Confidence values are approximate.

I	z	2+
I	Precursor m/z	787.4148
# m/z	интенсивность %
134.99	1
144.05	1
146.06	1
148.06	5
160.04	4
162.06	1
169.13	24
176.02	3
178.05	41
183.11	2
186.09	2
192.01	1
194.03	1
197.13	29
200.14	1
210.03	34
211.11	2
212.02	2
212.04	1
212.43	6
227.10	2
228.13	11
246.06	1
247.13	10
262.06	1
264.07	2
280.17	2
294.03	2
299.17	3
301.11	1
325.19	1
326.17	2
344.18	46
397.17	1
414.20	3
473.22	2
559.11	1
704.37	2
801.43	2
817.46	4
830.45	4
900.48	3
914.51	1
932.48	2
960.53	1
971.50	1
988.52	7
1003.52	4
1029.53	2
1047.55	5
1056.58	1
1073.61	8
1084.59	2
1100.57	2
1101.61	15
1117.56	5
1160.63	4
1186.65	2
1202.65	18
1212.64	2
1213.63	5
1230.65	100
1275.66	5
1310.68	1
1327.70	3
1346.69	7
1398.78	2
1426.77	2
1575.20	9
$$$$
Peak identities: 148.06 [y1], 247.13 [y2], 344.18 [y3], 473.22 [y4], 900.48 [y8], 1047.55 [y9], 1160.63 [y10], 1275.66 [y11], 1346.69 [y12], 228.13 [b2], 299.17 [b3], 414.20 [b4], 830.45 [b7], 988.52 [b9], 1101.61 [b10], 1230.65 [b11], 1327.70 [b12], 1426.77 [b13], 326.17 [y3-H2O], 1029.53 [y9-H2O], 211.11 [b2-NH3], 397.17 [b4-NH3], 971.50 [b9-NH3], 1084.59 [b10-NH3], 1212.64 [b11-H2O], 1213.63 [b11-NH3], 1310.68 [b12-NH3], 200.14 [a2], 960.53 [a9], 1073.61 [a10], 1202.65 [a11], 1398.78 [a13], 169.13 [PV-CO internal], 186.09 [NA internal], 197.13 [PV internal], 227.10 [EP internal], 301.11 [NAD internal]
Peptide call: LNADLFRGTLEPVE [very strong]
Modifications: none | Precursor mass error: +0.2 ppm | Explained intensity: 70% | Bonds covered: 11 of 13 | Protein's organism: Homo sapiens

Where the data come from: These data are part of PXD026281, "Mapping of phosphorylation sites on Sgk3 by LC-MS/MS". The sample analysed here came from Homo sapiens. Experimental condition: strain: Sf9 insect cells (expression host); material: purified recombinant Sgk3 protein; extract: GluC digest. The digesting enzyme was Glu-C. MS used: Q Exactive. Charge deconvolution was applied to those fragments whose charge was readable.